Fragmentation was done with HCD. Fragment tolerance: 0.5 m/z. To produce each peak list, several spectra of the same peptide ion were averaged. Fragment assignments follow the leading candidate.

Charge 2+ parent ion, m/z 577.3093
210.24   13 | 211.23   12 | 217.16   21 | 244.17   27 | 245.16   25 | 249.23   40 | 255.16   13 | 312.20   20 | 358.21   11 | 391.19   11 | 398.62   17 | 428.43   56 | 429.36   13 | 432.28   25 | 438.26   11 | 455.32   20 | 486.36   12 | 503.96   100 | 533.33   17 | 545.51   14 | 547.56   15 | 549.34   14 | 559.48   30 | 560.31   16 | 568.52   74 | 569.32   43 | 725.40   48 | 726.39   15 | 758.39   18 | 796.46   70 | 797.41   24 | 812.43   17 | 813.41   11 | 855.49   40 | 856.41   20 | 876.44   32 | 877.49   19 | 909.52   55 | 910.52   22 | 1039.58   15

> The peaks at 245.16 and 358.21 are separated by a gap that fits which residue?
For a gap of 113.05, the match is leucine or isoleucine (L/I), with residue mass 113.08.

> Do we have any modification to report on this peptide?
No modification to report.

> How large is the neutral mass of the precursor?
1152.604 Da, obtained as 2 × (m/z − 1.00728).

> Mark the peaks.
503.96,y10++
568.52,p-H2O++
796.46,y8
909.52,y9
725.40,y7
569.32,y5
245.16,b2
432.28,y4
797.41,y8 13C
910.52,y9 13C
217.16,a2
455.32,y9++
726.39,y7 13C
486.36,b5
358.21,b3

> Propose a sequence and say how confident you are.
FPLAGVHGAER
Estimated confidence: 0.99
Not ruled out: none

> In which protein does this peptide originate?
Trehalose-6-phosphate phosphatase (otsB, P31678), residues 76 to 86.